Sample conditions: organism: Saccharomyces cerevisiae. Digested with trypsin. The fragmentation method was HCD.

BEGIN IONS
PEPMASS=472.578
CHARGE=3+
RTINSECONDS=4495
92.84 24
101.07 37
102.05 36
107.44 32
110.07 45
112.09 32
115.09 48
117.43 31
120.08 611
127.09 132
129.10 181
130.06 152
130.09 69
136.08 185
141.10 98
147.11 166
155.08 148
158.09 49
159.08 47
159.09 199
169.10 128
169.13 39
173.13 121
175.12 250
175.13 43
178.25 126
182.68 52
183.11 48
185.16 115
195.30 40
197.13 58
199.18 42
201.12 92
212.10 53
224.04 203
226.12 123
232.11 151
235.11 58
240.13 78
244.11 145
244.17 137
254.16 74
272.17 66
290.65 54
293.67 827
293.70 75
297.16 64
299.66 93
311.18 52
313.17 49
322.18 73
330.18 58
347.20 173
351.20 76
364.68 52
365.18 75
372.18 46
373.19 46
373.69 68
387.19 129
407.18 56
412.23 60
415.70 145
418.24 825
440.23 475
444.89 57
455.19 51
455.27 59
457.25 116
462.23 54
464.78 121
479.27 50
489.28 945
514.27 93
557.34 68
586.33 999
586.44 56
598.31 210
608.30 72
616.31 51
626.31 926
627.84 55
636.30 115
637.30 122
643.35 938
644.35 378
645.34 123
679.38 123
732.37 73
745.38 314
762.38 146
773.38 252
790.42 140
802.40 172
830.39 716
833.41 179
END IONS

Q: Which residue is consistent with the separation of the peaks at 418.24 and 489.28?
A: gap=71.04; residue=alanine (A); residue mass=71.04

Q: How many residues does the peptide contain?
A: Length: 13 residues.

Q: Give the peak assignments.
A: y1 (175.12) | y3 (347.20) | y4 (418.24) | y5 (489.28) | y6 (586.33) | y6^2 (293.67) | y7 (643.35) | y7^2 (322.18) | y8 (790.42) | b2 (254.16) | b3 (311.18) | b4 (440.23) | b5 (626.31) | b6 (773.38) | b6^2 (387.19) | b7 (830.39) | b7^2 (415.70) | y1-NH3 (158.09) | y3-NH3 (330.18) | y7-H2O^2 (313.17) | b4-NH3^2 (212.10) | b7-NH3^2 (407.18) | a4 (412.23) | a5 (598.31) | a6 (745.38) | a7 (802.40) | PG-CO internal (127.09) | PA-CO internal (141.10) | PG internal (155.08) | PA internal (169.10) | GPA internal (226.12) | PAA internal (240.13) | GPAA internal (297.16) | immonium E (102.05) | immonium R-NH3 (112.09) | immonium F (120.08) | immonium W (159.09)

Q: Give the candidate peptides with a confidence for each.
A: RPGEWFGPAATAR - 0.99